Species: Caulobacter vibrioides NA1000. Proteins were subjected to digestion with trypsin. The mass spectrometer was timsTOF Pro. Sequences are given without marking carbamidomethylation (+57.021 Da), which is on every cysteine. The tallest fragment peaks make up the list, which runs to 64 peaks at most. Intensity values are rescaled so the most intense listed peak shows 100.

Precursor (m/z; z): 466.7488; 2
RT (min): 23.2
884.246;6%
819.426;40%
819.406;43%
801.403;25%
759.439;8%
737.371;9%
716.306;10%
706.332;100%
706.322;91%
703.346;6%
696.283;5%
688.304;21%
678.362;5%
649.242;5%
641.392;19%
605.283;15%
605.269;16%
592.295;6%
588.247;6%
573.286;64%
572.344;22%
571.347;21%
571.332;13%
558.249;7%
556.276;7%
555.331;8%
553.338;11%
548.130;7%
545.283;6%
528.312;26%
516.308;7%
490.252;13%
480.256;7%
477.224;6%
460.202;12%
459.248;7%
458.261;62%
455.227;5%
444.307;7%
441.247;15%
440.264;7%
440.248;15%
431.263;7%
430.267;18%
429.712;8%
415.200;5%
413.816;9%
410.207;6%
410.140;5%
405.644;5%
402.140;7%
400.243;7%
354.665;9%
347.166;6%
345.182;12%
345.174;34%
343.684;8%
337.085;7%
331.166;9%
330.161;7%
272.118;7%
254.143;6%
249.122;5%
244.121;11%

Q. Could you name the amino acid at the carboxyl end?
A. That is aspartate (D).

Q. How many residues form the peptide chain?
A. Length: 8 residues.

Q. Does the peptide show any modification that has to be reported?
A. Nope.

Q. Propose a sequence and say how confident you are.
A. ILTDKIDD
P(correct): 0.99
Competing matches: none

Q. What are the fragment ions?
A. 490.252 y4, 605.283 y5, 706.322 y6, 819.406 y7, 410.207 y7^2, 571.347 b5, 588.247 y5-NH3, 688.304 y6-H2O, 801.403 y7-H2O, 553.338 b5-H2O, 345.174 int(TDK), 458.261 int(LTDK)

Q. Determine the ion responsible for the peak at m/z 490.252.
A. m/z 490.252 is assigned as y4, that is, the last 4 residues (KIDD), charge 1+.

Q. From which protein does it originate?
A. ATP-dependent zinc metalloprotease FtsH (ftsH, B8H444), residues 562 to 569.